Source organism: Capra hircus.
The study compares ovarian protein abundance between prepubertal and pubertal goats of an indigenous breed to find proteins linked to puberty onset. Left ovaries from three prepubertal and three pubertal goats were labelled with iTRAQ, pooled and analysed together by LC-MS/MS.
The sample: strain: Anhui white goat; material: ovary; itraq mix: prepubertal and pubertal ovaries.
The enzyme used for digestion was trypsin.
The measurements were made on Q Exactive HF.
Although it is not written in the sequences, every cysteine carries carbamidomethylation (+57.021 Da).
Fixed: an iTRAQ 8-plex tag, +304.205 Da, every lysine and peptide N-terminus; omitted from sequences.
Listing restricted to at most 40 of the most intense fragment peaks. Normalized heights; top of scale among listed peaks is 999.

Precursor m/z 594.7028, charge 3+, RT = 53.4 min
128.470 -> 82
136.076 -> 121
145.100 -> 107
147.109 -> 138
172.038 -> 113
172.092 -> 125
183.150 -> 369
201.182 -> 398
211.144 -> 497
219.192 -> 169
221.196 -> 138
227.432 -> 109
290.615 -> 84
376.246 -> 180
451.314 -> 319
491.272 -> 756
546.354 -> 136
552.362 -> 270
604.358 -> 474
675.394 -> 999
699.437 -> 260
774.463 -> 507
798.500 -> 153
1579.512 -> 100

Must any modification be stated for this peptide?
None to report.

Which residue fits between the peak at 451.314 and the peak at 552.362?
The gap comes to 101.048. The residue that fits is threonine (T), residue mass 101.048.

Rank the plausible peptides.
ADIAVPLVFTK
Confidence: confident, 99%

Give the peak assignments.
PL-CO internal 183.150, PL internal 211.144, b1 376.246, y1 451.314, b2 491.272, y2 552.362, b3 604.358, b4 675.394, y3 699.437, b5 774.463, y4 798.500

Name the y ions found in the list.
y1, y2, y3 and y4.

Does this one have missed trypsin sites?
Zero missed sites.

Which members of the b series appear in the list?
b1, b2, b3, b4 and b5.

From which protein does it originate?
Microtubule associated protein 6 (MAP6, A0A452FUV2), residues 22 to 32 (other genes whose proteins hold it: 2).